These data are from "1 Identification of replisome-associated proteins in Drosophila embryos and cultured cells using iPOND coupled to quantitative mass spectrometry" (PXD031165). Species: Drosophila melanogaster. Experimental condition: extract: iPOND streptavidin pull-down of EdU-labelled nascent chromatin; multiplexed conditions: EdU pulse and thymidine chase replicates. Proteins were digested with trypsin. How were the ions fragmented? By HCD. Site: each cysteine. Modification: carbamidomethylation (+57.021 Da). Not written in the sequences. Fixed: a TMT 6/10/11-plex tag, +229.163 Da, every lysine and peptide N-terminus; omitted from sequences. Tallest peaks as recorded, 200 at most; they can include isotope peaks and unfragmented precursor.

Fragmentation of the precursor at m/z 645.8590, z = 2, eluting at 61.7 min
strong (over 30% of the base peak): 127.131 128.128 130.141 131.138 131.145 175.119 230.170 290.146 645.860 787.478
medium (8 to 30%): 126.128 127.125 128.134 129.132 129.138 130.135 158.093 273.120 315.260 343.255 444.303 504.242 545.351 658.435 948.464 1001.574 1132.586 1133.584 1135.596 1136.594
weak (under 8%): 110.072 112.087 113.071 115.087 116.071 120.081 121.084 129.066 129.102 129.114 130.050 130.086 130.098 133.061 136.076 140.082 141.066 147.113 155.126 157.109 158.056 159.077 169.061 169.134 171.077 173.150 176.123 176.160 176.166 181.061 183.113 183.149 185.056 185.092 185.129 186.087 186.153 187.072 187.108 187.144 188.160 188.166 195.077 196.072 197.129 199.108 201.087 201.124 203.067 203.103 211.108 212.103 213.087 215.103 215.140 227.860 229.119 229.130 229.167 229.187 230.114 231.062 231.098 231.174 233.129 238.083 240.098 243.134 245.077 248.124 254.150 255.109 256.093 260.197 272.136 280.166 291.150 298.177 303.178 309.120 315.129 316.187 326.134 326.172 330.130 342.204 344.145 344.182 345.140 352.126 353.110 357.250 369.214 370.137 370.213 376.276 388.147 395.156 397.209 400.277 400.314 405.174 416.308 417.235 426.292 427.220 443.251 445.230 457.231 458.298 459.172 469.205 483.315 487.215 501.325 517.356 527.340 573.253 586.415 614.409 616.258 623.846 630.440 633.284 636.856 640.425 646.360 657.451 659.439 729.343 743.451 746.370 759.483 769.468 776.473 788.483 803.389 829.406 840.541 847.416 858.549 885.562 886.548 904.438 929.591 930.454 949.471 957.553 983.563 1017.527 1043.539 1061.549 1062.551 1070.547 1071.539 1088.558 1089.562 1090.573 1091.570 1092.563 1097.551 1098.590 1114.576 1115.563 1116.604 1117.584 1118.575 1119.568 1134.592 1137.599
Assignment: LTTIEVDDR - 99%
Modifications: only the fixed ones; Formula: C52[13C]4H96N13[15N]O20; Explained intensity: 80%; Bonds covered: 8 of 8; Measured neutral mass: 1289.703 Da; Order not fixed by the main ion series: none
Assignments: 112.087: imm(R-17), 126.128: reporter ion, 127.125: reporter ion, 127.131: reporter ion, 128.128: reporter ion, 128.134: reporter ion, 129.114: imm(R), 129.132: reporter ion, 129.138: reporter ion, 130.135: reporter ion, 130.141: reporter ion, 131.138: reporter ion, 131.145: reporter ion, 157.109: y(1)-18, 158.093: y(1)-17, 175.119: y(1), 176.123: y(1) isotope, 185.092: int. TT-18, 187.108: int. VD-28, 187.144: int. TI-28, 197.129: int. TI-18, 201.124: int. EV-28, 203.067: int. DD-28, 203.103: int. TT, 211.108: int. EV-18, 215.103: int. VD, 215.140: int. TI, 229.119: int. EV, 230.170: tag ion, 231.062: int. DD, 231.174: tag ion isotope, 243.134: int. IE, 272.136: y(2)-18, 273.120: y(2)-17, 290.146: y(2), 291.150: y(2) isotope, 298.177: int. TTI-18, 315.260: a(1), 316.187: int. TTI, 326.134: int. EVD-18, 326.172: int. TIE-18, 330.130: int. VDD, 342.204: int. IEV, 343.255: b(1), 344.145: int. EVD, 344.182: int. TIE, 388.147: y(3)-17, 405.174: y(3), 416.308: a(2), 426.292: b(2)-18, 443.251: int. TIEV, 444.303: b(2), 445.230: int. TTIE, 457.231: int. IEVD, 459.172: int. EVDD, 487.215: y(4)-17, 504.242: y(4), 517.356: a(3), 527.340: b(3)-18, 545.351: b(3), 616.258: y(5)-17, 630.440: a(4), 633.284: y(5), 636.856: precursor-18(2+), 640.425: b(4)-18, 645.860: precursor(2+), 646.360: precursor(2+) isotope, 658.435: b(4), 659.439: b(4) isotope, 729.343: y(6)-17, 746.370: y(6), 759.483: a(5), 769.468: b(5)-18, 787.478: b(5), 788.483: b(5) isotope, 829.406: y(7)-18, 847.416: y(7), 858.549: a(6), 886.548: b(6), 930.454: y(8)-18, 948.464: y(8), 949.471: y(8) isotope, 983.563: b(7)-18, 1001.574: b(7), 1098.590: b(8)-18, 1116.604: b(8)